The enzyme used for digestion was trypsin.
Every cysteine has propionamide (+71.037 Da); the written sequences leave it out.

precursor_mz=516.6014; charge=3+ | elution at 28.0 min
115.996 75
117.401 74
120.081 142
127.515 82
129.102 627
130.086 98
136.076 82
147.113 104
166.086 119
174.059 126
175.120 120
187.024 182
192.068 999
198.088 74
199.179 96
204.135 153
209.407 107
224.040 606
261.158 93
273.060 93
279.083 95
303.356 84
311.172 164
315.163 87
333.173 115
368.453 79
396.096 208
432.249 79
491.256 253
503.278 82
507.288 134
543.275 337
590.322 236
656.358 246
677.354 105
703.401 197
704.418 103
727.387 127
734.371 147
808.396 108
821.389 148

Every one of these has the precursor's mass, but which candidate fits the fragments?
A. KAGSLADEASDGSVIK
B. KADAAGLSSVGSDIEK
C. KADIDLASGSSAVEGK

Selected: C, KADIDLASGSSAVEGK. b and y ions that find a matching peak: 1 for A, 2 for B and 13 for C.

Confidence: very high, 99%
Annotation:
ion	m/z
y1-H2O	129.102
y1-NH3	130.086
y1	147.113
y2	204.135
b3	315.163
y3	333.173
y4	432.249
y5	503.278
b5	543.275
y6	590.322
b6	656.358
y7	677.354
b7	727.387
y8	734.371
y9	821.389